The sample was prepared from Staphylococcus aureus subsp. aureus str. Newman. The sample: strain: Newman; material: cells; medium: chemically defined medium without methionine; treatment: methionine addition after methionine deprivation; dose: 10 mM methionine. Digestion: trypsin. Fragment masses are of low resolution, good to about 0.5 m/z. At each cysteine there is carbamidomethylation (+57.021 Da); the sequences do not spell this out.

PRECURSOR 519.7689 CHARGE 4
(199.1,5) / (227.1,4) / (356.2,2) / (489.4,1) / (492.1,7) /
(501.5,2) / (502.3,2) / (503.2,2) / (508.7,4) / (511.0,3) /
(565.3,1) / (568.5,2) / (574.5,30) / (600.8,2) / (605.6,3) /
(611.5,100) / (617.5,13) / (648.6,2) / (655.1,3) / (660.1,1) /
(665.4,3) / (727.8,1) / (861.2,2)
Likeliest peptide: LIEPSAFYHTLQHFTGSK - 90%
PTMs: none; Elemental formula: C97H142N24O27; Theoretical neutral mass: 2075.0476 Da; Intensity explained: 81%; Protein's organism: Staphylococcus aureus; Order not fixed by the main ion series: P4-A6, F7-K18
Peak annotations:
ion	m/z
a2	199.1
b2	227.1
b3	356.2
y15 3+	574.5
b6	611.5
y16 3+	617.5
y17 3+	655.1
y15 2+	861.2